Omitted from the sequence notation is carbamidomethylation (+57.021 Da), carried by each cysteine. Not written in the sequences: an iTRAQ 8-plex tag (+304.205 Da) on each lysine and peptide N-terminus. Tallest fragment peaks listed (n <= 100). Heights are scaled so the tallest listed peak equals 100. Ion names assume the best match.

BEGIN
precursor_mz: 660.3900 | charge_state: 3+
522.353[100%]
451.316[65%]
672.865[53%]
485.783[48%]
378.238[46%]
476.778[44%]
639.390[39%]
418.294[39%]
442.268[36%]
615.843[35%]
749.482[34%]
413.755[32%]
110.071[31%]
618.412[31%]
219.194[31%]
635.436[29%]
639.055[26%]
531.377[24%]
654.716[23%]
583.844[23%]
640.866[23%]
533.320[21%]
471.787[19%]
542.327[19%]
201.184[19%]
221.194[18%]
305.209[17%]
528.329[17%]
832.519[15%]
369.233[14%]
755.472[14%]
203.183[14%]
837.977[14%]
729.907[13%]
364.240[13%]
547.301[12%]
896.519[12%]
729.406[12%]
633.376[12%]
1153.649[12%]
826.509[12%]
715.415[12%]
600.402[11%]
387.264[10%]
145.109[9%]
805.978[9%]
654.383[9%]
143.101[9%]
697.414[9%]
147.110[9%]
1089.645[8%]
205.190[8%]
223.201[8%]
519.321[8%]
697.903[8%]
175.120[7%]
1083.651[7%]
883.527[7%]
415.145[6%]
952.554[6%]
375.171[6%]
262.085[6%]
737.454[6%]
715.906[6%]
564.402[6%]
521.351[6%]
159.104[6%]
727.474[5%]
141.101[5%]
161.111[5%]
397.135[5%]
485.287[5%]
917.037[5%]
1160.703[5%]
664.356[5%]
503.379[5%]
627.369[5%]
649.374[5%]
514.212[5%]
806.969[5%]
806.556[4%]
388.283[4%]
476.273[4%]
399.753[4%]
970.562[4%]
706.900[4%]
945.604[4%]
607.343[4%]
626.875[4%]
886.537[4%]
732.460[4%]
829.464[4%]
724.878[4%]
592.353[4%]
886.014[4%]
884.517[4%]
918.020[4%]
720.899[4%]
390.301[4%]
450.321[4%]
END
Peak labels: 451.316 = y1 +K, 522.353 = y2 +A, 635.436 = y3 +L, 749.482 = y4 +N, 896.519 = y5 +M[+15.9949], 1153.649 = y8 +GSL, 418.294 = b1 +L, 531.377 = b2 +I, 618.412 = b3 +S, 755.472 = b4 +H, 378.238 = b4^2, 826.509 = b5 +A, 413.755 = b5^2, 883.527 = b6 +G, 442.268 = b6^2, 970.562 = b7 +S, 485.783 = b7^2, 1083.651 = b8 +L, 542.327 = b8^2, 615.843 = b9^2 +M[+15.9949], 672.865 = b10^2 +N, 729.406 = b11^2 +L, 732.460 = y4-17, 832.519 = y5-64, 945.604 = y6-64, 600.402 = b3-18, 737.454 = b4-18, 369.233 = b4-18^2, 952.554 = b7-18, 476.778 = b7-18^2, 533.320 = b8-18^2, 664.356 = b10-17^2, 720.899 = b11-17^2, 390.301 = a1, 503.379 = a2, 727.474 = a4, 639.055 = prec-64^3, 654.383 = prec-18^3, 654.716 = prec-17^3, 262.085 = int M[+15.9949]N, 375.171 = int LM[+15.9949]N, 110.071 = immonium H, 305.209 = cleaved tag, 639.390 = prec-64^3 isotope, 729.907 = b11^2 isotope
Likeliest peptide: LISHAGSLM[+15.9949]NLAK, very high
PTMs: oxidation on M9 | Elemental formula: C73[13C]14H151N23[15N]2O24S | Theoretical neutral mass: 1978.1495 Da | Error: -0.7 ppm | Share of listed intensity explained: 68% | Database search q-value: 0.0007 | Protein's organism: Phaeodactylum tricornutum

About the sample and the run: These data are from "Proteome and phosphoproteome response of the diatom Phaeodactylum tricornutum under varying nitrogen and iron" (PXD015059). This sample is of Phaeodactylum tricornutum origin. The sample: material: cells. Protease used: trypsin. Instrument used: LTQ Orbitrap Velos.